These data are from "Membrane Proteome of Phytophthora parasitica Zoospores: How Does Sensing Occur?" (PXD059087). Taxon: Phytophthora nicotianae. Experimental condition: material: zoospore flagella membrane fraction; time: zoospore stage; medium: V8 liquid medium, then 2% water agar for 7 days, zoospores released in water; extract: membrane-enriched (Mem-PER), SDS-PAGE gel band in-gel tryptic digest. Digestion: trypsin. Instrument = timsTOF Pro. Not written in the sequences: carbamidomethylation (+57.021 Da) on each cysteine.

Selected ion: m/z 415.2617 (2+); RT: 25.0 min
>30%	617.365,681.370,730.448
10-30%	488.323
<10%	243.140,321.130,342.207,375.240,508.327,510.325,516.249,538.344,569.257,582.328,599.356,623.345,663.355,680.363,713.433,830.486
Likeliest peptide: VLELLSR (confidence 0.90) / VIEIISR (confidence 0.05)
Leucine and isoleucine cannot be told apart here.
Bonds covered: 4 of 6
Fragment matches for the leading candidate:
- b3, 342.207
- y3, 375.240
- y4, 488.323
- y5-H2O, 599.356
- y5, 617.365
- y6-NH3, 713.433
- y6, 730.448